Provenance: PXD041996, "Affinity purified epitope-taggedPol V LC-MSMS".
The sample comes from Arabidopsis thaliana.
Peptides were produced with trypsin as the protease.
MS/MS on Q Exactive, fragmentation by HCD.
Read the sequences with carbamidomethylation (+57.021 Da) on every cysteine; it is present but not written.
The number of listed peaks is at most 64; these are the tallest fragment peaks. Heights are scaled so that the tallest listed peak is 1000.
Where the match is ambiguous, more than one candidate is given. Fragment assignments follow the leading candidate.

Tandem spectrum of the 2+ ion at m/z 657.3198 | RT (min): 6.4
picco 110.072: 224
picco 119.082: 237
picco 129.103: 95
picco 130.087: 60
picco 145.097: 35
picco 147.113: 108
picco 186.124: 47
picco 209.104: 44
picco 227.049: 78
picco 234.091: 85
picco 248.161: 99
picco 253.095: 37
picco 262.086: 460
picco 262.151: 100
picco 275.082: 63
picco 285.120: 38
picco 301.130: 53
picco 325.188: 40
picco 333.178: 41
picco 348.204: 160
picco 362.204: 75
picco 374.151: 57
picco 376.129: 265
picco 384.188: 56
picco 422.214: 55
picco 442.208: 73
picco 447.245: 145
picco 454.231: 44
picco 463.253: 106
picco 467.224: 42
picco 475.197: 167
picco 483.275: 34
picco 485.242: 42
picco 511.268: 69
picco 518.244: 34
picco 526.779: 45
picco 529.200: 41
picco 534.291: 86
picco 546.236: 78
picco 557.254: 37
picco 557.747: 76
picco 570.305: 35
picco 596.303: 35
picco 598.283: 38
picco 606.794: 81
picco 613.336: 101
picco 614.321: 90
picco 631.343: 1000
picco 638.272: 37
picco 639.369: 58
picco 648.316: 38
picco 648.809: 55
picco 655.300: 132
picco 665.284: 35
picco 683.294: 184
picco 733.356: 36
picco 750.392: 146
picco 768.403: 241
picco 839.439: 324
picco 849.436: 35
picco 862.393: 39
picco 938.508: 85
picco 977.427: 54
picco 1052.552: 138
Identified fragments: y1 = 147.113; y2 = 248.161; y3 = 362.204; y4 = 463.253; y5 = 534.291; y6 = 631.343; y7 = 768.403; y8 = 839.439; y9 = 938.508; y10 = 1052.552; y10 2+ = 526.779; y11 2+ = 606.794; b2 = 262.086; b3 = 376.129; b4 = 475.197; b5 = 546.236; b6 = 683.294; y1-H2O = 129.103; y1-NH3 = 130.087; y6-H2O = 613.336; y6-NH3 = 614.321; y7-H2O = 750.392; y11-NH3 2+ = 598.283; b6-H2O = 665.284; a2 = 234.091; a5 = 518.244; a6 = 655.300; precursor-H2O 2+ = 648.316; precursor-NH3 2+ = 648.809; internal-AH = 209.104; internal-CN = 275.082; internal-CNV = 374.151; internal-PATN = 384.188; internal-NVAH = 422.214; immonium H = 110.072
Sequences that fit:
1) TCNVAHPATNTK | confident
PTMs: only the fixed ones
Formula: C53H88N18O19S
Theoretical neutral mass: 1312.6194 Da
Backbone bonds with an ion: 11 of 11
Measured neutral mass: 1312.625 Da
Residues whose order the peaks leave open: none